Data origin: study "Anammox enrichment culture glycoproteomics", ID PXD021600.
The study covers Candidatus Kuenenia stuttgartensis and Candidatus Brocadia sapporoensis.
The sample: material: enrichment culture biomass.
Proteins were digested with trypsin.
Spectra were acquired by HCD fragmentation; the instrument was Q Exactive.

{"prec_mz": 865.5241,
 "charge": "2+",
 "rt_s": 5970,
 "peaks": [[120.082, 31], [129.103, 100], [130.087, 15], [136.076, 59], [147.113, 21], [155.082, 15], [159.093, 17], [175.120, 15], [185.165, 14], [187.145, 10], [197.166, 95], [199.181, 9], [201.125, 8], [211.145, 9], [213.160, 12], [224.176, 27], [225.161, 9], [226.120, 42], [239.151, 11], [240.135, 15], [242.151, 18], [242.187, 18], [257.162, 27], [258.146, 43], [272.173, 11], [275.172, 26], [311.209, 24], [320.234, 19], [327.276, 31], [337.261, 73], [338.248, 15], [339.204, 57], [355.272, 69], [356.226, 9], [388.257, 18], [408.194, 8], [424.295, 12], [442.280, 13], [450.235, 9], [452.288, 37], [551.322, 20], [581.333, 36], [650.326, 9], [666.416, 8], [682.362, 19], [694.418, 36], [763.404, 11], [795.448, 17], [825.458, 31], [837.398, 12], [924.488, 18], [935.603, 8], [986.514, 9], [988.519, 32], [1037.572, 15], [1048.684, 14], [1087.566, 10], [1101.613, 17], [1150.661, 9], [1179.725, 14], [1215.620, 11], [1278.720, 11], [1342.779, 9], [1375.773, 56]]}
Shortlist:
* KLLPGALIELMYIQK	secure
Chemical formula: C82H140N18O20S | Error: +7.2 ppm | Backbone bonds with an ion: 12 of 14 | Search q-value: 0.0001 | Neutral mass: 1729.034 Da | Order not shown by the fragments: K1-L2, G5-A6
Matched peaks:
129.103,y1-H2O
130.087,y1-NH3
136.076,Y immonium
147.113,y1
155.082,PG internal
211.145,LP internal
224.176,b2-H2O
225.161,b2-NH3
226.120,PGA internal
242.151,IQ internal
242.187,b2
257.162,y2-H2O
258.146,y2-NH3
275.172,y2
327.276,a3
337.261,b3-H2O
338.248,b3-NH3
339.204,LPGA internal
355.272,b3
388.257,y3
408.194,LMY internal
452.288,PGALI internal
551.322,y4
581.333,PGALIE internal
682.362,y5
795.448,y6
924.488,y7
935.603,b9
1037.572,y8
1048.684,b10
1150.661,y9
1179.725,b11
1278.720,y11
1342.779,b12
1375.773,y12